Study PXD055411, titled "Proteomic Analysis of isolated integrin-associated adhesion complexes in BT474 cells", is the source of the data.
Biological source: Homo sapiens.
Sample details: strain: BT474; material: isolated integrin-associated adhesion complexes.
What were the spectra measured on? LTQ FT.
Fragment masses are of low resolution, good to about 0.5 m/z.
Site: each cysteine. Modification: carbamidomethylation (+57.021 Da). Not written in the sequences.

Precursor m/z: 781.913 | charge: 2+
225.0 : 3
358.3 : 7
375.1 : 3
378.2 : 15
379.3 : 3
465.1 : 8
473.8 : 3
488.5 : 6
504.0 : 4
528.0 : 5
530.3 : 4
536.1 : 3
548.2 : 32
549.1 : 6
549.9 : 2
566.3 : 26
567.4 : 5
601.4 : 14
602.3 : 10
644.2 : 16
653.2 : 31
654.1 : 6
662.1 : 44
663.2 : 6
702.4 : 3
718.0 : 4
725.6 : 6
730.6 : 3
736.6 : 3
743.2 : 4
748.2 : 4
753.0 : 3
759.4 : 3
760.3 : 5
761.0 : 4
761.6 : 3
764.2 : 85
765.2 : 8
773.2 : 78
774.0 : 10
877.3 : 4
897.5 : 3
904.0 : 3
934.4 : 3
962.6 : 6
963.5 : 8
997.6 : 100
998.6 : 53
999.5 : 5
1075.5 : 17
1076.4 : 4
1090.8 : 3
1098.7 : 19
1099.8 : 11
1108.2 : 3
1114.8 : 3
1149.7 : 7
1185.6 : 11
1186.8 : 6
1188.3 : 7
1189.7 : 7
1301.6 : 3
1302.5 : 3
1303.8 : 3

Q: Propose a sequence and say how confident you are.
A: [Ammonia-loss]-CPHSTPLWLLLSR, probability 99%

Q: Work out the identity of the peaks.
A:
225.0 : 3 ?
358.3 : 7 y3-NH3
375.1 : 3 ?
378.2 : 15 b3
379.3 : 3 b3 M+1
465.1 : 8 b4
473.8 : 3 ?
488.5 : 6 ?
504.0 : 4 ?
528.0 : 5 ?
530.3 : 4 ?
536.1 : 3 ?
548.2 : 32 b5-H2O
549.1 : 6 ?
549.9 : 2 ?
566.3 : 26 b5
567.4 : 5 b5 M+1
601.4 : 14 y5
602.3 : 10 ?
644.2 : 16 ?
653.2 : 31 y11-H2O(2+)
654.1 : 6 ?
662.1 : 44 y11(2+)
663.2 : 6 ?
702.4 : 3 ?
718.0 : 4 ?
725.6 : 6 ?
730.6 : 3 ?
736.6 : 3 ?
743.2 : 4 ?
748.2 : 4 ?
753.0 : 3 ?
759.4 : 3 ?
760.3 : 5 ?
761.0 : 4 ?
761.6 : 3 ?
764.2 : 85 ?
765.2 : 8 ?
773.2 : 78 parent-H2O(2+)
774.0 : 10 ?
877.3 : 4 ?
897.5 : 3 ?
904.0 : 3 ?
934.4 : 3 ?
962.6 : 6 ?
963.5 : 8 ?
997.6 : 100 y8
998.6 : 53 y8 M+1
999.5 : 5 ?
1075.5 : 17 b9
1076.4 : 4 b9 M+1
1090.8 : 3 ?
1098.7 : 19 y9
1099.8 : 11 y9 M+1
1108.2 : 3 ?
1114.8 : 3 ?
1149.7 : 7 ?
1185.6 : 11 y10
1186.8 : 6 y10 M+1
1188.3 : 7 ?
1189.7 : 7 ?
1301.6 : 3 b11
1302.5 : 3 b11 M+1
1303.8 : 3 ?

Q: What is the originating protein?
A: Pre-mRNA-processing factor 6 (PRPF6, O94906), residues 739 to 751.

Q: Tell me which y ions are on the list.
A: y5, y8, y9, y10 and y11.